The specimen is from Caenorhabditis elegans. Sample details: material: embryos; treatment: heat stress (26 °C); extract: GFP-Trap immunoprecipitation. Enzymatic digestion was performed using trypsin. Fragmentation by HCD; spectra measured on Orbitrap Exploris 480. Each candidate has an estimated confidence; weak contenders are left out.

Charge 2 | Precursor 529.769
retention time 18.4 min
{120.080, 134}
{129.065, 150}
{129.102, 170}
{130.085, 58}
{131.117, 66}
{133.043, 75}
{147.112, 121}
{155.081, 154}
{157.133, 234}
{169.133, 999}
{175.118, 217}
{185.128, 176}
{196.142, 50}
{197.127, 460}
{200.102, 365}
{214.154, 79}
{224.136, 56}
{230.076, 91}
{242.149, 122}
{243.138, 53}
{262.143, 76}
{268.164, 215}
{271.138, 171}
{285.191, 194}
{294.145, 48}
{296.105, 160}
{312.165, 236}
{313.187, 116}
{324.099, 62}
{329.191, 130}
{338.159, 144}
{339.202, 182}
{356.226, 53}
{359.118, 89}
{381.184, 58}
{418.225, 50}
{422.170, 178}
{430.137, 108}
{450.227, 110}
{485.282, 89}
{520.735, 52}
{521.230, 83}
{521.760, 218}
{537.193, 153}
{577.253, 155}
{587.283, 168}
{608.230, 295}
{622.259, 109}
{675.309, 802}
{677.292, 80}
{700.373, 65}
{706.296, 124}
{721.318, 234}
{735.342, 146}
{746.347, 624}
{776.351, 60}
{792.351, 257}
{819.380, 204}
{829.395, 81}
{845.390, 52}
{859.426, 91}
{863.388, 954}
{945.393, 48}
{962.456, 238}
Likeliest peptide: AGAIAPC(+57.02)D(+57.02)VK (confidence 0.70)
Precursor neutral mass: 1057.523 Da
Identified fragments: {"b2": 129.065, "y1-H2O": 129.102, "y1-NH3": 130.085, "Imm-C(cam)": 133.043, "y1": 147.112, "b3": 200.102, "internal-GAI": 242.149, "a4": 285.191, "b4": 313.187, "y5++": 338.159, "y3": 418.225, "internal-PC(+57.02)D(+57.02)": 430.137, "y5": 675.309, "y6": 746.347, "y7": 859.426}